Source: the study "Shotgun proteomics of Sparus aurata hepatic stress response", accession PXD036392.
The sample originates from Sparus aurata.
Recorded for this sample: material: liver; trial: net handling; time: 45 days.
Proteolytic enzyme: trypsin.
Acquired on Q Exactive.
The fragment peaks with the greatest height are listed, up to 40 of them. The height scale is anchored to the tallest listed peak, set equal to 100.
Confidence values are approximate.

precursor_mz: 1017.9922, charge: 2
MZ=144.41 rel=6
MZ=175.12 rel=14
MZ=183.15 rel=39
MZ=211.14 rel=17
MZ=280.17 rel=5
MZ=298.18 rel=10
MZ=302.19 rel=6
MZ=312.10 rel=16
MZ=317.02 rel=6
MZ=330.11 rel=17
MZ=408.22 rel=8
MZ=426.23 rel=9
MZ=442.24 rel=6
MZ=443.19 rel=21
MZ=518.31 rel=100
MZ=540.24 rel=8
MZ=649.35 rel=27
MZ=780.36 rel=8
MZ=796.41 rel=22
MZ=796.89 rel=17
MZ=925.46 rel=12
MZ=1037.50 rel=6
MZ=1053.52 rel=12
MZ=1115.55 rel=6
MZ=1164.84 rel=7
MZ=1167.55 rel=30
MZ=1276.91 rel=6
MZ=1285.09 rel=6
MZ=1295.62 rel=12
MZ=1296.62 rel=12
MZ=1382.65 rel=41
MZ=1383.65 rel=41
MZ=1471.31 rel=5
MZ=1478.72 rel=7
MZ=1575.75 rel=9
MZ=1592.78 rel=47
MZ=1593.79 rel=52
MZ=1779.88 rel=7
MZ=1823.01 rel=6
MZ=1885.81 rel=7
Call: C(+39.99)SVLPLSQNQEFMPFVR
Posterior probability: 70%
Precursor neutral mass: 2033.970 Da
Matched peaks:
y4: 518.31
y13 M+1: 1593.79
y13: 1592.78
y11 M+1: 1383.65
y11: 1382.65
LP-CO internal: 183.15
y9: 1167.55
y5: 649.35
y6: 796.41
b4: 443.19
b3: 330.11
LP internal: 211.14
y13^2+: 796.89
b3-H2O: 312.10
y1: 175.12
y8: 1053.52
y10 M+1: 1296.62
y7: 925.46
y10: 1295.62
PLS internal: 298.18
PLSQ internal: 426.23
y13-NH3: 1575.75
b5: 540.24
y12-NH3: 1478.72
PLS-H2O internal: 280.17